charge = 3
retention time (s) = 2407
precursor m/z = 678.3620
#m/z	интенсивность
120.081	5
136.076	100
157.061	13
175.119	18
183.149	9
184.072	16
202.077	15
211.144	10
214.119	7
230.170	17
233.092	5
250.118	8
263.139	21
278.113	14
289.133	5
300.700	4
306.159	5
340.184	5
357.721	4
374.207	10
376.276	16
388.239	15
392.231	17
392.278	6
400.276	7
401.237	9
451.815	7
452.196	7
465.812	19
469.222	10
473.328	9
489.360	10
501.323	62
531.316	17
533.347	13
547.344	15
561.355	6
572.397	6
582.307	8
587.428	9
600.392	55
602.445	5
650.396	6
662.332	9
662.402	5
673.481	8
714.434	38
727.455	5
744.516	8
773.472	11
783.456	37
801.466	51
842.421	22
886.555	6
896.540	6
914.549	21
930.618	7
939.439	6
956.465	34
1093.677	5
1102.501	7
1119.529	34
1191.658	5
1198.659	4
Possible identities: {"[TMT6plex]-GTIVNSLYNYPLYMR": 0.99}
Modifications: a TMT 6/10/11-plex tag on the N-terminus
Monoisotopic mass: 2032.0655 Da
Mass error: -0.6 ppm
Intensity explained: 70%
Backbone bonds with an ion: 13 of 14
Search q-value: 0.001
Measured neutral mass: 2032.064 Da
Interpreted peaks: {"imm Y": 136.076, "y1": 175.119, "int. PL-CO": 183.149, "int. PL": 211.144, "int. VN": 214.119, "cleaved tag": 230.170, "int. YN-CO": 250.118, "int. YN": 278.113, "y2-NH3": 289.133, "y2": 306.159, "y5 2+": 340.184, "int. YPL": 374.207, "b2": 388.239, "y3-NH3": 452.196, "y3": 469.222, "a3": 473.328, "b3": 501.323, "a4": 572.397, "y4": 582.307, "b4": 600.392, "y5-NH3": 662.332, "b5": 714.434, "a6": 773.472, "b6-H2O": 783.456, "b6": 801.466, "y6": 842.421, "a7": 886.555, "b7-H2O": 896.540, "b7": 914.549, "y7-NH3": 939.439, "y7": 956.465, "y8-NH3": 1102.501, "y8": 1119.529, "b9": 1191.658}

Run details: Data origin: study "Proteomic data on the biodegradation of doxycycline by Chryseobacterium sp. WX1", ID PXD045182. Sampled organism(s): Chryseobacterium sp. P567. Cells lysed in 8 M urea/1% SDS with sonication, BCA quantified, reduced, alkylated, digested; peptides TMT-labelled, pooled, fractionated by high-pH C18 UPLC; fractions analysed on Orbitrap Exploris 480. Recorded for this sample: strain: WX1; material: cells; time: 24 h; medium: doxycycline degradation medium. Protease: trypsin. MS2 spectra: HCD, acquired on Orbitrap Exploris 480.